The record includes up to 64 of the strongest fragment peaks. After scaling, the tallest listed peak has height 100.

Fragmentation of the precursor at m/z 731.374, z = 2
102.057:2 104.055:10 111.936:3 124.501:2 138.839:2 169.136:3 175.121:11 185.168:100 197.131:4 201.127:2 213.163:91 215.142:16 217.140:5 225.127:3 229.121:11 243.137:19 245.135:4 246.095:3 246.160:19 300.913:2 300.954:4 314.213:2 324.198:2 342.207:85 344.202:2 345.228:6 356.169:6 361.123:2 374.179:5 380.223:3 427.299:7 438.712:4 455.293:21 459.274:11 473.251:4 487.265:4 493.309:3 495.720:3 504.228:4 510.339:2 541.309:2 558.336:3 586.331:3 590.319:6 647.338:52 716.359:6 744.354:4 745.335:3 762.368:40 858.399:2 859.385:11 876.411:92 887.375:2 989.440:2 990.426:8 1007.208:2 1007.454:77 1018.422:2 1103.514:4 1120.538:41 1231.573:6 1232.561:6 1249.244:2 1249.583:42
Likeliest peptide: LVELMNN[Deamidated]GMNVAR, very high, 99%
Mods: deamidation on N7
Formula: C60H104N18O20S2
Theoretical neutral mass: 1460.7116 Da
Explained intensity: 94%
Bond coverage: 11 of 12
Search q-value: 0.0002
Source protein: Pyruvate kinase (pyk, A0A1D2LXA8)
Species: Brochothrix thermosphacta
Precursor neutral mass: 1460.733 Da
Order not shown by the fragments: L1-V2
Explained peaks: 185.17 [a2], 876.41 [y8], 213.16 [b2], 342.21 [b3], 1007.45 [y9], 647.34 [y6], 1249.58 [y11], 1120.54 [y10], 762.37 [y7], 455.29 [b4], 243.14 [int EL], 246.16 [y2], 215.14 [int EL-28], 459.27 [y4], 859.39 [y8-17], 175.12 [y1], 229.12 [int VE], 104.06 [Imm-M], 990.43 [y9-17], 427.30 [a4], 1232.56 [y11-17], 1231.57 [y11-18], 590.32 [y5], 356.17 [int ELM-18], 345.23 [y3], 374.18 [int ELM], 217.14 [int LM-28], 473.25 [int VELM], 438.71 [y8^2], 504.23 [y9^2], 245.14 [int LM], 1103.51 [y10-17], 246.10 [int MN], 225.13 [int EL-18], 495.72 [y9-17^2], 586.33 [b5], 745.34 [y7-17], 558.34 [a5], 102.06 [Imm-E], 201.13 [int VE-28], 314.21 [a3], 324.20 [b3-18], 361.12 [int MNN[Deamidated]]

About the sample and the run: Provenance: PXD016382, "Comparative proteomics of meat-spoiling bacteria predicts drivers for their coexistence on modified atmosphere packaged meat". Sample details: material: bacterial cells; medium: meat simulation medium; time: exponential growth phase. The proteins underwent trypsin digestion. Acquisition details: instrument Q Exactive HF-X, fragmentation HCD.